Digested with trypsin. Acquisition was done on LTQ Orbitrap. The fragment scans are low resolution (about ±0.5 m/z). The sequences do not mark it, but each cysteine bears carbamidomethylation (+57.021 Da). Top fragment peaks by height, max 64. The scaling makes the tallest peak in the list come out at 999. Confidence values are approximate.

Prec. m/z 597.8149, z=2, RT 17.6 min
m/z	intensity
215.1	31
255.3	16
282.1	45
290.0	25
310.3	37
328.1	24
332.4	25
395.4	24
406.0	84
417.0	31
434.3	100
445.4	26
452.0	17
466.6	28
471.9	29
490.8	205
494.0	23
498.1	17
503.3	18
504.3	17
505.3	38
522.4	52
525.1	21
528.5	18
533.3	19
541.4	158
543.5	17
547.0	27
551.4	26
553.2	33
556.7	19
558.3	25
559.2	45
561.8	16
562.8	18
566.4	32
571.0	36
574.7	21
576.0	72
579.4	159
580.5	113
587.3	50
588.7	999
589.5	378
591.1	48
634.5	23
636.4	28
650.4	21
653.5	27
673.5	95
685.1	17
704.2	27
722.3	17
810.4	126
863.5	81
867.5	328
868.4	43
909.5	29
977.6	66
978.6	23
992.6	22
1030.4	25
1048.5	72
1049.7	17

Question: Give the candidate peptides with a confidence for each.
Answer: (ac)-ATIGHNNLNAK, very strong, 99%

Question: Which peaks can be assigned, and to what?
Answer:
* 215.1 = b2
* 310.3 = b3-H2O
* 332.4 = y3
* 406.0 = y7^2+
* 434.3 = y8^2+
* 445.4 = y4
* 490.8 = y9^2+
* 522.4 = b5
* 541.4 = y10^2+ or y5-H2O
* 588.7 = prec-H2O^2+
* 636.4 = b6
* 673.5 = y6
* 810.4 = y7
* 863.5 = b8
* 867.5 = y8
* 868.4 = y8 M+1
* 977.6 = b9
* 978.6 = b9 M+1
* 1048.5 = b10
* 1049.7 = b10 M+1

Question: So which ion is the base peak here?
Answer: m/z 588.7 = prec-H2O^2+; the whole peptide after loss of water.